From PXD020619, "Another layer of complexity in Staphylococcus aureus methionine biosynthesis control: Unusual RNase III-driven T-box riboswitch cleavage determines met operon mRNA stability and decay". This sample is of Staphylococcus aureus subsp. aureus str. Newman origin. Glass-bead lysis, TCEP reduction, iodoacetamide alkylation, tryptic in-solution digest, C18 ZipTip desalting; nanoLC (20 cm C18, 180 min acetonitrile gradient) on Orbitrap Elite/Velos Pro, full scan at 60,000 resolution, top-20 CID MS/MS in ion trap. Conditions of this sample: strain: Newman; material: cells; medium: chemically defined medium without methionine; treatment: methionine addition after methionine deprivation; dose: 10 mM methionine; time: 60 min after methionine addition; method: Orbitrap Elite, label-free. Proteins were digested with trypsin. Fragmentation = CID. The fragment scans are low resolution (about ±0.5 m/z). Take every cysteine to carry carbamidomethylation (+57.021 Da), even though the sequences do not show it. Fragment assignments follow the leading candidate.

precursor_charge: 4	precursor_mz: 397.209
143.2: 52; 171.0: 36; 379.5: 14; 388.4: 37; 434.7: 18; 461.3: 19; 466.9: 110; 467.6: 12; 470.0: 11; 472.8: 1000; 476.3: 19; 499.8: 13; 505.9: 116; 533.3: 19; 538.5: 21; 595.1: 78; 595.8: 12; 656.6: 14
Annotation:
y8++ 538.5
y9++ +I 595.1
y11+++ +NL 472.8
y12+++ +V 505.9
b2 +AV 171.0
y11-H2O+++ 466.9
a2 143.2
Putative IDs:
1. AVNLIHFQHSYEK	firm
Bond coverage: 4 of 12
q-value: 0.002
From protein: Fibrinogen-binding protein (NWMN_1066, A0A0H3KCA1)
Position in protein: 80-92
Order not shown by the fragments: N3-L4, H6-K13